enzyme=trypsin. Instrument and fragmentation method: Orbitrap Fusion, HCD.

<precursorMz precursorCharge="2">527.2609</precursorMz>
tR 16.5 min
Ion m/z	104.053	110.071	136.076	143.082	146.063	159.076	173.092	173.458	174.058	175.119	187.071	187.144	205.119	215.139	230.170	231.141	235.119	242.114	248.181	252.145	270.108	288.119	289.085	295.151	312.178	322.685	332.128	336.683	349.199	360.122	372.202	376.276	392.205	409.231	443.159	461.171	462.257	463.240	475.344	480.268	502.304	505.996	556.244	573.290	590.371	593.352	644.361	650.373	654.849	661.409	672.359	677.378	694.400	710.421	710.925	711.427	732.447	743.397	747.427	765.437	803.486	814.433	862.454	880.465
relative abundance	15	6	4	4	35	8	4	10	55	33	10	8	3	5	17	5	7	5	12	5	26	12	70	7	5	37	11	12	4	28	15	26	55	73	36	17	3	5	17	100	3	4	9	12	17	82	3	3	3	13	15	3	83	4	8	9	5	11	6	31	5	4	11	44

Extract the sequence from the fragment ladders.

In neutral form, the 2+ precursor at m/z 527.2609 has a mass of 1052.507 Da.

y series from the C-terminal end, starting value H2O + H+ (19.018):
y1 175.119: +156.101 = R
y2 312.178: +137.059 = H
y3 409.231: +97.053 = P
y4 480.268: +71.037 = A
y5 593.352: +113.084 = L/I
y6 694.400: +101.048 = T
y7 765.437: +71.037 = A
y8 880.465: +115.028 = D
How far from the last y ion to MH+? 173.05 = M with the terminal +42.01

The b ions, taken from the N-terminus, build up from a proton (1.007):
b1 174.058: +173.051 = M with the terminal +42.01
b2 289.085: +115.027 = D
b3 360.122: +71.037 = A
b4 461.171: +101.049 = T

Match: [+42.0106]-MDATIAPHR, calculated mass 1052.507 Da. Note that the steps do not separate L from I.

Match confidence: confident
Fragment matches: 480.268 (y4) | 694.400 (y6) | 593.352 (y5) | 409.231 (y3) | 289.085 (b2) | 174.058 (b1) | 392.205 (y3-17) | 880.465 (y8) | 443.159 (b4-18) | 146.063 (a1) | 175.119 (y1) | 765.437 (y7) | 360.122 (b3) | 270.108 (int DAT-18) | 461.171 (b4) | 104.053 (imm. M) | 288.119 (int DAT) | 332.128 (a3) | 862.454 (y8-18) | 187.071 (int DA) | 556.244 (b5-18) | 187.144 (int TI-28) | 159.076 (int DA-28) | 235.119 (int PH) | 295.151 (y2-17) | 110.071 (imm. H) | 747.427 (y7-18) | 463.240 (y4-17) | 312.178 (y2) | 215.139 (int TI) | 173.092 (int AT) | 677.378 (y6-17) | 462.257 (y4-18)